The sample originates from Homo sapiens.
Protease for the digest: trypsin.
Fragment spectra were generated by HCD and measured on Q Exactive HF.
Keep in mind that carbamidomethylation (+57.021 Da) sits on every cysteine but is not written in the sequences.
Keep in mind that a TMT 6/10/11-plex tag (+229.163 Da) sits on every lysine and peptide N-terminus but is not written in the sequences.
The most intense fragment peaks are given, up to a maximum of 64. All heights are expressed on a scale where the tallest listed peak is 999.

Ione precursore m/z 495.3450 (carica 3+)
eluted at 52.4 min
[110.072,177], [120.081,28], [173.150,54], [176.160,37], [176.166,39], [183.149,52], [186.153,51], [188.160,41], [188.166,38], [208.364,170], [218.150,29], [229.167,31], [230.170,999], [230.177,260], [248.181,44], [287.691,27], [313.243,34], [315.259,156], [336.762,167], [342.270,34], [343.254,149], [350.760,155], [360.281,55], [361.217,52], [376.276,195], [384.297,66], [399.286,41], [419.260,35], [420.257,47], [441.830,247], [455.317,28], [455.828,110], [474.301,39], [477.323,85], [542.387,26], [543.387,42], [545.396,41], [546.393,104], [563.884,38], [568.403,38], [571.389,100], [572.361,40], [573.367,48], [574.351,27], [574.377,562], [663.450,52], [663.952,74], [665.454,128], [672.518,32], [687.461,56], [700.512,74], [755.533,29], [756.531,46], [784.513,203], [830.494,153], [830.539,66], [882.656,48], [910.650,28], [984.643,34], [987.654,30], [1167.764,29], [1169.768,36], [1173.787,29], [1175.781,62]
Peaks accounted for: y1 376.28; y2 477.32; y3 574.38; y3²⁺ 287.69; y4 687.46; y5 784.51; y6²⁺ 571.39; b1 343.25; b2 700.51; b2²⁺ 350.76; b3²⁺ 399.29; b4 910.65; b4²⁺ 455.83; a1 315.26; a2 672.52; a4 882.66; int KPL 568.40; int KPLP 665.45; cleaved tag 230.17
Best hit: IKPLPTK - 0.95
Chemical formula: C62[13C]12H129N12[15N]3O15 | Precursor error: +1.7 ppm | Explained intensity: 53% | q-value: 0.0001 | Observed mass: 1483.013 Da | Order taken from the database: none